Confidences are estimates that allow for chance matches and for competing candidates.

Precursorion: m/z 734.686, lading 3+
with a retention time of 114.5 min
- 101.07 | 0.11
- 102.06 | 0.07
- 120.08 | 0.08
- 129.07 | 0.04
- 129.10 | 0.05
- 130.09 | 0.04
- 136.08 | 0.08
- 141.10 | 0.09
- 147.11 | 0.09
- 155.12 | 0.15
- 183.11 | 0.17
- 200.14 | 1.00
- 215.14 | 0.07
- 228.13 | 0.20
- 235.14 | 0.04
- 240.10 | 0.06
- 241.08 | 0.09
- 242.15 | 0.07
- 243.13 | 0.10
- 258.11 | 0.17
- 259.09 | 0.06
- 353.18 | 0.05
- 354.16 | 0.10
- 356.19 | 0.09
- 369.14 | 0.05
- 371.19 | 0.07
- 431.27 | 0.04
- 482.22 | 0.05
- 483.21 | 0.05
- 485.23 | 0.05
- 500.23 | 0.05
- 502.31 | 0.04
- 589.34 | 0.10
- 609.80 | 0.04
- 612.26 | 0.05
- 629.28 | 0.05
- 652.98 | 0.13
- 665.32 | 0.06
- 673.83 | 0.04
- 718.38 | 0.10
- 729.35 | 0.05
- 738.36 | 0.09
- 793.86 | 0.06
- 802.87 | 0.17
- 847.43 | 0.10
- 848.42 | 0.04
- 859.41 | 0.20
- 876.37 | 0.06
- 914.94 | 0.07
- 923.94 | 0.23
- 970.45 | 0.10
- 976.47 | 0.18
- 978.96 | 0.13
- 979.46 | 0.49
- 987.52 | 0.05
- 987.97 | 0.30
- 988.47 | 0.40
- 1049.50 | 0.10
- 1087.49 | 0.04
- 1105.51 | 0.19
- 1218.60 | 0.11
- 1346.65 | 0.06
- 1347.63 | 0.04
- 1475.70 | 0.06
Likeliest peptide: NIQELEEQLEEEESARQK
Conf.: 99%
Runners-up: none
Molecular formula: C90H148N26O38; Theoretical neutral mass: 2201.0448 Da; Matched intensity: 79%; Bond coverage: 15 of 17; Protein: Myosin-9 (MYH9, P35579); Location: 944-961; Species: Homo sapiens; Measured neutral mass: 2201.036 Da
Labelled peaks:
200.14 → a2
979.46 → y16-NH3++
988.47 → y16++ M+1
987.97 → y16++
923.94 → y15++
228.13 → b2
859.41 → y14++
1105.51 → y9
976.47 → y8
258.11 → internal QE
802.87 → y13++
978.96 → y16-H2O++
1218.60 → y10
101.07 → imm. Q
847.43 → y7
243.13 → internal EL
589.34 → y5
718.38 → y6
356.19 → b3
147.11 → y1
241.08 → internal EE-H2O
738.36 → y12++
102.06 → imm. E
371.19 → internal IQE
215.14 → internal EL-CO
914.94 → y15-H2O++
242.15 → internal IQ
665.32 → y11-NH3++
259.09 → internal EE
1346.65 → y11
793.86 → y13-H2O++
1475.70 → y12
240.10 → internal QE-H2O
729.35 → y12-H2O++
500.23 → internal QELE
485.23 → b4
129.10 → y1-H2O
353.18 → internal IQE-H2O
673.83 → y11++
130.09 → y1-NH3
502.31 → y4
1087.49 → y9-H2O
431.27 → y3
609.80 → y10++

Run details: The sample is from Homo sapiens. Conditions of this sample: method: Q Exactive, LC-MS/MS. Fragmented using HCD.